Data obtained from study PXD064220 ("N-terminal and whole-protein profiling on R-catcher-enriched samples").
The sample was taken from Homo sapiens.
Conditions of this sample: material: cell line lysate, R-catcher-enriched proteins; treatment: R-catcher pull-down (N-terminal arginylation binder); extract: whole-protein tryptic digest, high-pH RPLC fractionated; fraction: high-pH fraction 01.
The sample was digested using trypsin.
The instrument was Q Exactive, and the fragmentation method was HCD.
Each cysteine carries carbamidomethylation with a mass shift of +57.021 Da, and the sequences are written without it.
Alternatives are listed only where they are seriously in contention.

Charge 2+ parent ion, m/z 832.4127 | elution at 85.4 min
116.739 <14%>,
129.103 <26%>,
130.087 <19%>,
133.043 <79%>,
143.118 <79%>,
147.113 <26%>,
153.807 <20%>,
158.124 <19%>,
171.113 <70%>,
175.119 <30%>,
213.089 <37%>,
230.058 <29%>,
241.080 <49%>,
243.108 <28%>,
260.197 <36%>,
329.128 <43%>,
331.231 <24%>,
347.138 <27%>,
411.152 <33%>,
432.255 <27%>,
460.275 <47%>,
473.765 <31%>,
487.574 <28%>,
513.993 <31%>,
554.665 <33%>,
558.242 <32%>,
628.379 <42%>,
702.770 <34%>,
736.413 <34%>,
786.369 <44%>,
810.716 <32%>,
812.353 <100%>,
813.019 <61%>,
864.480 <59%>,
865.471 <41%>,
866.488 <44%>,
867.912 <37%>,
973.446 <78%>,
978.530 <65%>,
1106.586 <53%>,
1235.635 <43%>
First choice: AVEEEQNGALYEAIK (0.99)
Mods: none; Molecular formula: C72H114N18O27; Monoisotopic mass: 1662.8101 Da; Precursor mass error: +0.5 ppm; Intensity explained: 38%; Bonds covered: 10 of 14; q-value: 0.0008; Species: Homo sapiens; Observed mass: 1662.811 Da
Peak assignments: a2 (143.12), b2 (171.11), y9 (978.53), y8 (864.48), y10 (1106.59), y4 (460.28), y11 (1235.64), y2 (260.20), y6 (736.41), b5 (558.24), NGA internal (243.11), y1-H2O (129.10), y1 (147.11), y3 (331.23), y1-NH3 (130.09)